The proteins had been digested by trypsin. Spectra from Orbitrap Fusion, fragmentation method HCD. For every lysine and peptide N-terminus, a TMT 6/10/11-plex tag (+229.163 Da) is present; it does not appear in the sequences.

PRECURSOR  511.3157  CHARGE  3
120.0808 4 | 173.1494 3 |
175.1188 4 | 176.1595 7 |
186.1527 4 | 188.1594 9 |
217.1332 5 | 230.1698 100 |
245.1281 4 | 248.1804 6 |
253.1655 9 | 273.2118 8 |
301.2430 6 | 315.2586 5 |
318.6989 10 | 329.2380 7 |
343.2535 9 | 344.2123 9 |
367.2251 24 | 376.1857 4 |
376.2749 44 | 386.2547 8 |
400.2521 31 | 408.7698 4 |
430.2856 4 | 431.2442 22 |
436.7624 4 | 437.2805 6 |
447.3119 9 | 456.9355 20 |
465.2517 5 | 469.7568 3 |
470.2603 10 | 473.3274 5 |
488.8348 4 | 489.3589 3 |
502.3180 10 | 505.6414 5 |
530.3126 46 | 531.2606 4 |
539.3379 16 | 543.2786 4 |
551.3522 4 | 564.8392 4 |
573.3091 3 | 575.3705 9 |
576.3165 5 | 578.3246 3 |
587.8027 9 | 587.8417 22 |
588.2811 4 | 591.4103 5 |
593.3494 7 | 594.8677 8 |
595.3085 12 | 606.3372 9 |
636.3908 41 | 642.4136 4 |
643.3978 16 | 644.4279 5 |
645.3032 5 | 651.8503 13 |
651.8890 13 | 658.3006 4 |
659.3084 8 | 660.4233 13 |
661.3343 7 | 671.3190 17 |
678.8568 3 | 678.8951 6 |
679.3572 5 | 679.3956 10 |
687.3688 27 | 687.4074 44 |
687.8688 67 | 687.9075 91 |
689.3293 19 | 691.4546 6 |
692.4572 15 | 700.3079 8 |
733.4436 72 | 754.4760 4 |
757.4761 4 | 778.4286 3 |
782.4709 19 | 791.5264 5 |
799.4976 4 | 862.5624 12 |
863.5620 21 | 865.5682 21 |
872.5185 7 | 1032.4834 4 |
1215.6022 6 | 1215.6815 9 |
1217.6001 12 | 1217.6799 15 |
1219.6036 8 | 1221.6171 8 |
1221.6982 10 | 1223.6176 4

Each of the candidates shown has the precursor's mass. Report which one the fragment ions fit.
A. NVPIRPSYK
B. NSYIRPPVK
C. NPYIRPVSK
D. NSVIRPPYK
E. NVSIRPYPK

D, namely NSVIRPPYK.

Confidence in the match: 0.99
Fragment ions:
ion	m/z
tag ion	230.1698
y3++	318.6989
b1+	344.2123
y4++	367.2251
y1+	376.2749
b5++	400.2521
b2+	431.2442
y5-NH3++	436.7624
a3+	502.3180
parent-NH3+++	505.6414
b3+	530.3126
y2+	539.3379
y7++	551.3522
y8++	594.8677
y3+	636.3908
b4+	643.3978
y4+	733.4436
b5-NH3+	782.4709
b5+	799.4976
y5-NH3+	872.5185